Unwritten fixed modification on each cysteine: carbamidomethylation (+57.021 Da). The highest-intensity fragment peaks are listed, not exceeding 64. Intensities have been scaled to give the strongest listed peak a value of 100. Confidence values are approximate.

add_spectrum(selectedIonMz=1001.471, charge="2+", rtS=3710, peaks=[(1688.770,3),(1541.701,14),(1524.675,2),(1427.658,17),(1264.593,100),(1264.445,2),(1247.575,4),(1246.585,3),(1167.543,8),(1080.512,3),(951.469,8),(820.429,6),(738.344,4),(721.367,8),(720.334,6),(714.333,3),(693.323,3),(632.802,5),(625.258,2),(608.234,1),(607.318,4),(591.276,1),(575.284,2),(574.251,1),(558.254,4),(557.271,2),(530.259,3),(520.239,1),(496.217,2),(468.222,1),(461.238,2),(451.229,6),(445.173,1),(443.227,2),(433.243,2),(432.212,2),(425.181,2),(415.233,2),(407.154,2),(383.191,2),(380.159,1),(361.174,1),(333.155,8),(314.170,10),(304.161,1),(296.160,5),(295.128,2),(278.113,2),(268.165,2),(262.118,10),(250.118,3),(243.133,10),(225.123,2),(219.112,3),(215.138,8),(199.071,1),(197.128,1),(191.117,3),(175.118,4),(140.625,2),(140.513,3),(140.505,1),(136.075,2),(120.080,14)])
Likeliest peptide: ELAFNYPSEMVNGVFER (prob. 0.99)
Modified residues: none | Share of listed intensity explained: 88% | Bonds covered: 14 of 16 | Measured neutral mass: 2000.927 Da
What each peak is:
120.080: F immonium
136.075: Y immonium
175.118: y1
191.117: internal AF-CO
215.138: a2
219.112: internal AF
225.123: b2-H2O
243.133: b2
250.118: internal NY-CO
262.118: internal FN
278.113: internal NY
296.160: b3-H2O
304.161: y2
314.170: b3
333.155: internal AFN
425.181: internal FNY
433.243: a4
443.227: b4-H2O
445.173: internal PSEM
451.229: y3
461.238: b4
496.217: internal AFNY
557.271: b5-H2O
558.254: b5-NH3
575.284: b5
607.318: y5
632.802: y11^2+
714.333: y12^2+
720.334: b6-H2O
721.367: y6
738.344: b6
820.429: y7
951.469: y8
1080.512: y9
1167.543: y10
1246.585: y11-H2O
1247.575: y11-NH3
1264.593: y11
1427.658: y12
1524.675: y13-NH3
1541.701: y13
1688.770: y14

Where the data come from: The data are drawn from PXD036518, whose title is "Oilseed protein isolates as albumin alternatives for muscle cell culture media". The digest was prepared with trypsin. MS/MS on Orbitrap Exploris 480, fragmentation by HCD.